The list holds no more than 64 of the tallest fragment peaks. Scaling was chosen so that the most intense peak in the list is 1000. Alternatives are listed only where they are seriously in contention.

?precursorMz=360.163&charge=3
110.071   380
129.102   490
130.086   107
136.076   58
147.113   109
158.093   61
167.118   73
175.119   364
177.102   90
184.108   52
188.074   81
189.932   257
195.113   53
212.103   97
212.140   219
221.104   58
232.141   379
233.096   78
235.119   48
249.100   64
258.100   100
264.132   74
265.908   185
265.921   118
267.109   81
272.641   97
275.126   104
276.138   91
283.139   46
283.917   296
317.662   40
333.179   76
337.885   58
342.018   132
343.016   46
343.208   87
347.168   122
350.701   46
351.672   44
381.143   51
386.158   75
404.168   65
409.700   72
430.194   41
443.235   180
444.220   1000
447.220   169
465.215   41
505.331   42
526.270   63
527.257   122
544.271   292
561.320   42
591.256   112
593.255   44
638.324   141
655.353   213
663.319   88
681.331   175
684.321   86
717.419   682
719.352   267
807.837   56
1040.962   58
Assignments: 110.071 -> H immonium | 129.102 -> y_1-H2O+ | 130.086 -> y_1-NH3+ | 147.113 -> y_1+ | 233.096 -> a_2+ | 272.641 -> y_5++ | 333.179 -> y_3+ | 409.700 -> y_7++ | 430.194 -> y_4-NH3+ | 447.220 -> y_4+ | 465.215 -> y_8-H2O++ | 526.270 -> y_5-H2O+ | 544.271 -> y_5+ | 663.319 -> y_6-H2O+ | 681.331 -> y_6+
Candidates, best first:
1. MEHHPNADK (99%)
PTMs: none
Elemental formula: C44H67N15O15S
Explained intensity: 25%
Measured neutral mass: 1077.467 Da
Residues the ladder does not order: M1-E2, A7-D8

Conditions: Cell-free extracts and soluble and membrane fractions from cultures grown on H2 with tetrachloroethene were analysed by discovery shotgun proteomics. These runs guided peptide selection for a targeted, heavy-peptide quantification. Proteins were proteolysed with trypsin. The measurements were made on Orbitrap Exploris 480.